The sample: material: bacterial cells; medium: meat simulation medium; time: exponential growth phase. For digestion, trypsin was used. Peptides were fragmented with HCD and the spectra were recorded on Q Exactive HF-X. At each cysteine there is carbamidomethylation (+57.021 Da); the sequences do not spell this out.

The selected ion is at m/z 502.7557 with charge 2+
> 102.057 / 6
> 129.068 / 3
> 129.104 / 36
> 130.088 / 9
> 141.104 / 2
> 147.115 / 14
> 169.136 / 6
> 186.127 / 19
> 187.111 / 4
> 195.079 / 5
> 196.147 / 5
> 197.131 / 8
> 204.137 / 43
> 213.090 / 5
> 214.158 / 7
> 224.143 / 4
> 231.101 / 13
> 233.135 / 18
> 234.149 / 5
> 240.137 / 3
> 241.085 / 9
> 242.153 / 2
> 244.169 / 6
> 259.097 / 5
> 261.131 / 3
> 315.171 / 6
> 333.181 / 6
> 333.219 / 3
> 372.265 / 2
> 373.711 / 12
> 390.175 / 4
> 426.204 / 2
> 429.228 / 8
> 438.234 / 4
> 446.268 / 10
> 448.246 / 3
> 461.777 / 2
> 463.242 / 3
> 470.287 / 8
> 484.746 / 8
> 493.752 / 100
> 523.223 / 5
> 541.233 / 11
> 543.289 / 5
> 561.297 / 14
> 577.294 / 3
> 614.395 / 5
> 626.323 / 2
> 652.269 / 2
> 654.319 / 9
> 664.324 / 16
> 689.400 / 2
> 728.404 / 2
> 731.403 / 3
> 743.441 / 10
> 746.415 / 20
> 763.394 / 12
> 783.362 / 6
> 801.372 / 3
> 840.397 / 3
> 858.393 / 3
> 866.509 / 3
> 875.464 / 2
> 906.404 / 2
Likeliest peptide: EEGKDLEGK
Probability: 0.99
PTMs: none
Chemical formula: C41H69N11O18
Calculated monoisotopic mass: 1003.4822 Da
Intensity explained: 68%
Cleavage: one end was not made by the enzyme
Labelled peaks:
  147.115 y1
  204.137 y2
  333.181 y3
  446.268 y4
  561.297 y5
  689.400 y6
  746.415 y7
  373.711 y7²⁺
  875.464 y8
  438.234 y8²⁺
  259.097 b2
  801.372 b7
  858.393 b8
  129.104 y1-H2O
  130.088 y1-NH3
  186.127 y2-H2O
  187.111 y2-NH3
  315.171 y3-H2O
  543.289 y5-H2O
  728.404 y7-H2O
  429.228 y8-H2O²⁺
  241.085 b2-H2O
  426.204 b4-H2O
  541.233 b5-H2O
  654.319 b6-H2O
  783.362 b7-H2O
  102.057 a1
  231.101 a2
  493.752 prec-H2O²⁺